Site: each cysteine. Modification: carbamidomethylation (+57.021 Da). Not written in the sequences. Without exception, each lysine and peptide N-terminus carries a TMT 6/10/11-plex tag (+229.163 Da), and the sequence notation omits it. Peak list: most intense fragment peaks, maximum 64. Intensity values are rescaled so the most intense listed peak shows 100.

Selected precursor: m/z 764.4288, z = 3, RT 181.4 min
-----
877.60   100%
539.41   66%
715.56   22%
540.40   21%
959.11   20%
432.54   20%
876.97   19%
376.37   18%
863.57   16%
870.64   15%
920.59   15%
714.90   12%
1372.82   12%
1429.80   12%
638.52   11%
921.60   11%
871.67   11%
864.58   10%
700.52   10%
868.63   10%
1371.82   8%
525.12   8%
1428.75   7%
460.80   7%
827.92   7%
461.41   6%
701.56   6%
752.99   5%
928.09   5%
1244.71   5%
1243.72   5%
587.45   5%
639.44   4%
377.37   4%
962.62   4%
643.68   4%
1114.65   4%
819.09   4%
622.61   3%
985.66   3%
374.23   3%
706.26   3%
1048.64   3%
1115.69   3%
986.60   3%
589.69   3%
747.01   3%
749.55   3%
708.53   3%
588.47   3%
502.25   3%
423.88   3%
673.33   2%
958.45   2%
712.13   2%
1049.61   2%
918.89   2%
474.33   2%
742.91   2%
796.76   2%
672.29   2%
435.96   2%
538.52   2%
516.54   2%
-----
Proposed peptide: MILIGIDEEQGPQVYK
Match probability: 99%
Other possibilities: nothing close
Monoisotopic mass: 2290.2649 Da
Precursor error: -0.1 ppm
Backbone bonds with an ion: 12 of 15
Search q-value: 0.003
Source protein: Proteasome subunit alpha type-6 (PSMA6, P60900)
Position in protein: 138-153
Protein's organism: Homo sapiens
Cleavage: one end was not made by the enzyme
Order taken from the database: M1-I2, G5-I6, P12-Q13
Peak identities:
-----
877.60   100% none
539.41   66% y2
715.56   22% none
540.40   21% y2 M+1
959.11   20% none
432.54   20% y5(2+)
876.97   19% b14(2+)
376.37   18% y1
863.57   16% y5
870.64   15% b6
920.59   15% y6
714.90   12% b11(2+)
1372.82   12% none
1429.80   12% none
638.52   11% y3
921.60   11% none
871.67   11% none
864.58   10% y5 M+1
700.52   10% b4
868.63   10% none
1371.82   8% b10
525.12   8% none
1428.75   7% b11
460.80   7% y6(2+)
827.92   7% none
461.41   6% none
701.56   6% none
752.99   5% none
928.09   5% none
1244.71   5% none
1243.72   5% b9
587.45   5% b3
639.44   4% y3 M+1
377.37   4% y1 M+1
962.62   4% none
643.68   4% none
1114.65   4% b8
819.09   4% none
622.61   3% none
985.66   3% b7
374.23   3% none
706.26   3% none
1048.64   3% y7
1115.69   3% b8 M+1
986.60   3% none
589.69   3% none
747.01   3% none
749.55   3% y4-NH3
708.53   3% none
588.47   3% none
502.25   3% none
423.88   3% none
673.33   2% none
958.45   2% none
712.13   2% none
1049.61   2% y7 M+1
918.89   2% none
474.33   2% b2
742.91   2% none
796.76   2% none
672.29   2% none
435.96   2% none
538.52   2% none
516.54   2% none
-----

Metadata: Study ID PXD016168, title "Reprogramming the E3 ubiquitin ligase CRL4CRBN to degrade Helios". Organism(s): Homo sapiens. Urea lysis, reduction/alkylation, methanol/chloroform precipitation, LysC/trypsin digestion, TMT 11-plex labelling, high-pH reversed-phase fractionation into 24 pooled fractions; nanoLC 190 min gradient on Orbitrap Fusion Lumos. Enzyme: trypsin. Data were collected with CID fragmentation on Orbitrap Fusion Lumos. The fragment scans are low resolution (about ±0.5 m/z).